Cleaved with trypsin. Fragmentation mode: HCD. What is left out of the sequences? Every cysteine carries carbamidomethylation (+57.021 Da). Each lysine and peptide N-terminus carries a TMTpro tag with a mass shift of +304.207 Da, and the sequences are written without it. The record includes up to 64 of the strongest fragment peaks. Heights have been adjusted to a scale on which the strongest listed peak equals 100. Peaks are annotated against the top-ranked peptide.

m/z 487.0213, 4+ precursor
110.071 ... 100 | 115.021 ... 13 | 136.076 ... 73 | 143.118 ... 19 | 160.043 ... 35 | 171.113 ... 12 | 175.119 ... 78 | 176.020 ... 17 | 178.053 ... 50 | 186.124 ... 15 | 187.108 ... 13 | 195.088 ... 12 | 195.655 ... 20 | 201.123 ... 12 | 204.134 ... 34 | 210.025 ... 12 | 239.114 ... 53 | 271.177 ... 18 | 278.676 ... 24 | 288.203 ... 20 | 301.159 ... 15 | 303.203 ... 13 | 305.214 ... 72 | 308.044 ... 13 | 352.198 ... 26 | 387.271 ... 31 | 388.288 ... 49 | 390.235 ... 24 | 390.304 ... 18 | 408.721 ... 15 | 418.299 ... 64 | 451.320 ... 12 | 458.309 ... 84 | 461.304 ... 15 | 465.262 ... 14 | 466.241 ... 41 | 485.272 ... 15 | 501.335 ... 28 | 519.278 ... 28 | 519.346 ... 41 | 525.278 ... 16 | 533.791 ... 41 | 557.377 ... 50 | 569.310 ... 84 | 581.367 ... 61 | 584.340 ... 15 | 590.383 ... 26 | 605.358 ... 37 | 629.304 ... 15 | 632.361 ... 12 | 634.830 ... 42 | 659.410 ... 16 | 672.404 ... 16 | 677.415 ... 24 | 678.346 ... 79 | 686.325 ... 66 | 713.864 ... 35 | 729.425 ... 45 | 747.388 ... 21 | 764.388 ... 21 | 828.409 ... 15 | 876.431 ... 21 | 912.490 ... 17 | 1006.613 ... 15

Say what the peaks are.
y1 +R = 175.12; y2 +L = 288.20; y7^2+ = 465.26; y8^2+ +H = 533.79; y9^2+ +A = 569.31; y10^2+ +M = 634.83; y11^2+ +S = 678.35; y12^2+ +A = 713.86; y13^2+ +T = 764.39; b1 +I = 418.30; b2 +T = 519.35; b3 +A = 590.38; b4 +S = 677.42; y2-NH3 = 271.18; y7-NH3 = 912.49; y8-NH3^2+ = 525.28; b2-H2O = 501.34; b4-H2O = 659.41; a1 = 390.30; immonium H = 110.07; whole tag = 305.21

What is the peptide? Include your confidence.
ITASMAHNREELLR
Confidence: almost certain